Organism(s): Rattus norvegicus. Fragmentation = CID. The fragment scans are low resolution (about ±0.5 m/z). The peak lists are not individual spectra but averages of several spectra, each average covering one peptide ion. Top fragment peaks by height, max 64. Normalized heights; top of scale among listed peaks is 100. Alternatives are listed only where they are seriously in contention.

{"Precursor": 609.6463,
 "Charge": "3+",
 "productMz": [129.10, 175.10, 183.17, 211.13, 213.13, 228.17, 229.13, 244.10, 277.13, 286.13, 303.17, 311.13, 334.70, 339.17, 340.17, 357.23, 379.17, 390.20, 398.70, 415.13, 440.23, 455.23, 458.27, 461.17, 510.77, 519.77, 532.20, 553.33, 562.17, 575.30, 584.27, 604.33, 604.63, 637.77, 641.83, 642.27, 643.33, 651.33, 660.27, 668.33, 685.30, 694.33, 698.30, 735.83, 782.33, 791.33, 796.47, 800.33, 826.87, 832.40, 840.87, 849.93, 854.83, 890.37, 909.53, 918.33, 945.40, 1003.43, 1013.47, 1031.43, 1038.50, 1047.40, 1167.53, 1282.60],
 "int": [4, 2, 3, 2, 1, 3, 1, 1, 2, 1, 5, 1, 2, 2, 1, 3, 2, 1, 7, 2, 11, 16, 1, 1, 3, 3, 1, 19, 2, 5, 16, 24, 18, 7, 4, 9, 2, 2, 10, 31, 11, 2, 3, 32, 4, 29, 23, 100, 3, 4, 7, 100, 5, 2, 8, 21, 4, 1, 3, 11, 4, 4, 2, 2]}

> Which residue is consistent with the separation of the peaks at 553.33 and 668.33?
The gap amounts to 115.00; the matching residue is aspartate (D) at residue mass 115.03.

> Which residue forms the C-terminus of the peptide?
R = arginine.

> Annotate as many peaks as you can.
[(175.10, "y1 +R"), (303.17, "y2 +Q"), (440.23, "y3 +H"), (553.33, "y4 +L"), (668.33, "y5 +D"), (334.70, "y5++"), (796.47, "y6 +K"), (398.70, "y6++"), (909.53, "y7 +I"), (455.23, "y7++"), (1038.50, "y8 +E"), (519.77, "y8++"), (584.27, "y9++ +E"), (1282.60, "y10 +D"), (641.83, "y10++"), (735.83, "y12++ +TS"), (800.33, "y13++ +E"), (849.93, "y14++ +V"), (228.17, "b2 +KV"), (357.23, "b3 +E"), (458.27, "b4 +T"), (660.27, "b6 +SD"), (918.33, "b8 +EE"), (1031.43, "b9 +I"), (637.77, "b11++ +KD"), (826.87, "b14++ +LHQ"), (510.77, "y8-H2O++"), (575.30, "y9-H2O++"), (791.33, "y13-H2O++"), (840.87, "y14-H2O++"), (211.13, "b2-NH3"), (339.17, "b3-H2O"), (1013.47, "b9-H2O"), (685.30, "y11++ or b12-H2O++")]

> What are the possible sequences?
KVETSDEEIKDLHQR
Conf.: almost certain, 99%

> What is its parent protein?
Epoxide hydrolase 1 (Ephx1, P07687), residues 52 to 66.

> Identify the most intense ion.
The ion observed at m/z 800.33 is y13++. It represents the last 13 residues (ETSDEEIKDLHQR), charge 2+.

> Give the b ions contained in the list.
b2, b3, b4, b6, b8, b9, b11 and b14.

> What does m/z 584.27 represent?
The peak at m/z 584.27 is assigned to y9++, which represents the last 9 residues (EEIKDLHQR), charge 2+.